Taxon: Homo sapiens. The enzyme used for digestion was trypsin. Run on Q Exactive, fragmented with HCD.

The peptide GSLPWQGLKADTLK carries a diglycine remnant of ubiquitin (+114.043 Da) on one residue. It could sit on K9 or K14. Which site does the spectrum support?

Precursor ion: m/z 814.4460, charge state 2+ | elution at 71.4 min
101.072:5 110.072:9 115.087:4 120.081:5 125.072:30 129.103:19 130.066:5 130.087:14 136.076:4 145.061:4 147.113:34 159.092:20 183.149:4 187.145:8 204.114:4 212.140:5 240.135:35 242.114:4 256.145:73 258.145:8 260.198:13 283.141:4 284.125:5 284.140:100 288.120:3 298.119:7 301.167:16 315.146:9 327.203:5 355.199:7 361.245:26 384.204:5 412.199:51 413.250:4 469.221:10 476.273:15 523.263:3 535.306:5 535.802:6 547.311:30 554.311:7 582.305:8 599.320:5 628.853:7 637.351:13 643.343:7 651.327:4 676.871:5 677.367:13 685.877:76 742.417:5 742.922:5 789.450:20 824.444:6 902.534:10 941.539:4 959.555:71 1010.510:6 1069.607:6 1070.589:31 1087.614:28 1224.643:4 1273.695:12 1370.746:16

Checked against y_1 at 147.113, y_3 at 361.245 and y_5 at 547.311: K9 fits, no fit for K14. K9 carries the modification: GSLPWQGLK(gg)ADTLK.

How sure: 99%
Peak assignments: 101.072 -> imm(Q), 129.103 -> y_1-H2O, 130.087 -> y_1-NH3, 145.061 -> b_2, 147.113 -> y_1, 159.092 -> imm(W), 240.135 -> b_3-H2O, 256.145 -> int(PW-CO), 258.145 -> b_3, 260.198 -> y_2, 284.140 -> int(PW), 288.120 -> int(ADT), 315.146 -> int(WQ), 327.203 -> a_4, 355.199 -> b_4, 361.245 -> y_3, 412.199 -> int(PWQ), 413.250 -> int(GLK(gg)), 469.221 -> int(PWQG), 476.273 -> y_4, 523.263 -> b_5-H2O, 535.306 -> y_9-H2O++, 535.802 -> y_9-NH3++, 547.311 -> y_5, 582.305 -> int(PWQGL), 637.351 -> y_10++, 651.327 -> b_6-H2O, 676.871 -> y_11-H2O++, 677.367 -> y_11-NH3++, 685.877 -> y_11++, 742.417 -> y_12++, 742.922 -> y_12++ iso1, 789.450 -> y_6, 824.444 -> int(PWQGLK(gg)), 902.534 -> y_7, 941.539 -> y_8-H2O, 959.555 -> y_8, 1069.607 -> y_9-H2O, 1070.589 -> y_9-NH3, 1087.614 -> y_9, 1273.695 -> y_10, 1370.746 -> y_11